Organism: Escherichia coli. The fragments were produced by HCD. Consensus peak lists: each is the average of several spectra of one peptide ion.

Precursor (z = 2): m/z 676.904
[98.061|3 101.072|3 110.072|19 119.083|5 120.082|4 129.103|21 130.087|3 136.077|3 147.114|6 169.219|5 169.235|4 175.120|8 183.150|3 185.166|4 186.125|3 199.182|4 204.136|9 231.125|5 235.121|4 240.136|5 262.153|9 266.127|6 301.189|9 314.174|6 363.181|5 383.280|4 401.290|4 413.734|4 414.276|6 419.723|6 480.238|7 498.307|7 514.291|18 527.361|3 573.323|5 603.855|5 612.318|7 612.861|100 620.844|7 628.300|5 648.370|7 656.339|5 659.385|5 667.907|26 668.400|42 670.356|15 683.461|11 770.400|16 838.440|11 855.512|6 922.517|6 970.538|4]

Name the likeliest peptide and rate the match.
LLRDGDRLPIGK, 99%

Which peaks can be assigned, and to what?
129.103  y1-H2O
130.087  y1-NH3
147.114  y1
186.125  y2-H2O
199.182  a2
204.136  y2
383.280  b3
413.734  b7^2
414.276  y4
498.307  b4
527.361  y5
603.855  b11^2
667.907  precursor-H2O^2
668.400  precursor-NH3^2
670.356  b6
683.461  y6
855.512  y8
922.517  b8-NH3
970.538  y9

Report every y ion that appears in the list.
y1, y2, y4, y5, y6, y8 and y9.